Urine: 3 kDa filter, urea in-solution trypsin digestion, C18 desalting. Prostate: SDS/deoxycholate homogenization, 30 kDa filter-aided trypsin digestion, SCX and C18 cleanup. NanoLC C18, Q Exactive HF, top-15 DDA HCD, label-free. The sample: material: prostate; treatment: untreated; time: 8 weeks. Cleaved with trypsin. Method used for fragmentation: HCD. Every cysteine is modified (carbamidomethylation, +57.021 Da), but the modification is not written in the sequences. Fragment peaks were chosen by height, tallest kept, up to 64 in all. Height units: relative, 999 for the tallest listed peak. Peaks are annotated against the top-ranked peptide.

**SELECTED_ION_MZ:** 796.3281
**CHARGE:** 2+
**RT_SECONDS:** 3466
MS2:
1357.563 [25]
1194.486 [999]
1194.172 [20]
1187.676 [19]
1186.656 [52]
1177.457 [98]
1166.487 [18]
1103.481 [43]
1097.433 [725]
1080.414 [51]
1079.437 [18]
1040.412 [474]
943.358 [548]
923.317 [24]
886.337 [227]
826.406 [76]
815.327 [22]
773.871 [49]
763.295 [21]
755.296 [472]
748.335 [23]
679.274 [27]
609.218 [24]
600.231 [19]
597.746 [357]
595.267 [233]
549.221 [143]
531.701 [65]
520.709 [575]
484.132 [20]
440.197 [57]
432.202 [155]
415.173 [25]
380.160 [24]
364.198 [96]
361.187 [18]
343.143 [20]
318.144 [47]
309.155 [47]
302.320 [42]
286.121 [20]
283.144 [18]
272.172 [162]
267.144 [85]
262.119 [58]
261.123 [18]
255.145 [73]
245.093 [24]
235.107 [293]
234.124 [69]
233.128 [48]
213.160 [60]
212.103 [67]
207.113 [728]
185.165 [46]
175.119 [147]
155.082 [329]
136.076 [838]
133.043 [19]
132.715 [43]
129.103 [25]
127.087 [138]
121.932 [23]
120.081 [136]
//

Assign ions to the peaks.
y10 = 1194.486, immonium Y = 136.076, a2 = 207.113, y9 = 1097.433, y8^2 = 520.709, y7 = 943.358, y8 = 1040.412, y5 = 755.296, y10^2 = 597.746, int. PG = 155.082, b2 = 235.107, y4 = 595.267, y6 = 886.337, y2 = 272.172, y3 = 432.202, y1 = 175.119, y9^2 = 549.221, int. PG-CO = 127.087, immonium F = 120.081, y10-NH3 = 1177.457, y2-NH3 = 255.145, int. GPG = 212.103, int. PGPGM = 440.197, y9-NH3 = 1080.414, int. YP-CO = 233.128, int. PGPG = 309.155, int. YPG = 318.144, y11^2 = 679.274, y3-NH3 = 415.173, int. PGMCY = 609.218, b3-H2O = 380.160, int. CYC = 484.132, int. PGM = 286.121, int. GPGM = 343.143, immonium C(cam) = 133.043, int. PGPGMC = 600.231, int. YP = 261.123

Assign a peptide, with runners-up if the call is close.
SFYPGPGMCYCPR (99%)

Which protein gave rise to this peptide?
Seminal vesicle secretory protein 3A (Svs3a, F2Z472), residues 241 to 253; it is shared, with other genes numbering 1.

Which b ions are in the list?
b2.

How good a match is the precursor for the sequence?
Theoretical m/z = 796.3282, thus error = -0.1 ppm.